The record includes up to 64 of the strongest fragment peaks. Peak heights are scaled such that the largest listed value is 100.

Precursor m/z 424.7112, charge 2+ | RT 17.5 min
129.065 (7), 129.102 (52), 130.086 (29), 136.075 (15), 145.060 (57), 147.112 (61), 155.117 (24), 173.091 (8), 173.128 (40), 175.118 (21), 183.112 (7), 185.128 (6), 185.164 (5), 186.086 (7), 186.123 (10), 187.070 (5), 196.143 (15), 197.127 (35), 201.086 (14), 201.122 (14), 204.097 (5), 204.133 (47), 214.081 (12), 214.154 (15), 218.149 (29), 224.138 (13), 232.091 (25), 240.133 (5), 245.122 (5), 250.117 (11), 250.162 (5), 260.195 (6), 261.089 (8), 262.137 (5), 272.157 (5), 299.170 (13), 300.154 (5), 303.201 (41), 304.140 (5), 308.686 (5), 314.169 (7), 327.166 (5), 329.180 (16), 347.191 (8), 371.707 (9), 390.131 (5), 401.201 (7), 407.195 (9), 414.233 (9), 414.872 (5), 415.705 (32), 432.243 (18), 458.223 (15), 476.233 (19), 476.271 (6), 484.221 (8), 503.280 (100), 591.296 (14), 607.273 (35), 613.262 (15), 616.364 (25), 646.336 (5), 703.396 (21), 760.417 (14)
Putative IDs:
  QLMEEAK (confidence 99%)
Explained intensity: 34%
Source protein: Proline-rich protein 33 (Prr33, Q8C494)
Location: 139-145
Protein's organism: Mus musculus
Measured neutral mass: 847.408 Da
Order not shown by the fragments: Q1-L2
Fragment assignments:
129.065 7 ?
129.102 52 y1-18
130.086 29 y1-17
136.075 15 ?
145.060 57 ?
147.112 61 y1
155.117 24 ?
173.091 8 ?
173.128 40 ?
175.118 21 ?
183.112 7 ?
185.128 6 ?
185.164 5 ?
186.086 7 ?
186.123 10 ?
187.070 5 ?
196.143 15 ?
197.127 35 ?
201.086 14 ?
201.122 14 y2-17
204.097 5 ?
204.133 47 ?
214.081 12 ?
214.154 15 a2
218.149 29 y2
224.138 13 b2-18
232.091 25 ?
240.133 5 ?
245.122 5 ?
250.117 11 ?
250.162 5 ?
260.195 6 ?
261.089 8 ?
262.137 5 ?
272.157 5 ?
299.170 13 ?
300.154 5 ?
303.201 41 ?
304.140 5 y5^2
308.686 5 ?
314.169 7 ?
327.166 5 ?
329.180 16 y3-18
347.191 8 y3
371.707 9 ?
390.131 5 int(MEE)
401.201 7 ?
407.195 9 ?
414.233 9 ?
414.872 5 ?
415.705 32 p-18^2
432.243 18 ?
458.223 15 y4-18
476.233 19 y4
476.271 6 ?
484.221 8 b4-18
503.280 100 ?
591.296 14 ?
607.273 35 y5
613.262 15 b5-18
616.364 25 ?
646.336 5 ?
703.396 21 ?
760.417 14 ?
Likely interfering peptide: SGSIAEVGK (2+), giving b2 = 145.060, y2 = 204.133, b3 = 232.091, y3 = 303.201, y4 = 432.243, y5 = 503.280, y6 = 616.364, y7 = 703.396, y8 = 760.417

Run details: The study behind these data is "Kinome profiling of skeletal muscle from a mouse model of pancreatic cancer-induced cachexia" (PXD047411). The material is from Mus musculus. The study examines how pancreatic cancer-induced cachexia changes the active kinome of skeletal muscle. Mice received orthotopic pancreatic cancer cells or a sham surgery. Quadriceps muscle was collected when tumour-bearing mice showed cachexia and was profiled by kinase inhibitor bead enrichment and LC-MS/MS. The sample: strain: C57BL/6J; material: quadriceps muscle; extract: multiplexed kinase inhibitor bead enrichment. Digestion of the proteins employed trypsin. Precursors were fragmented using HCD; instrument: Q Exactive HF.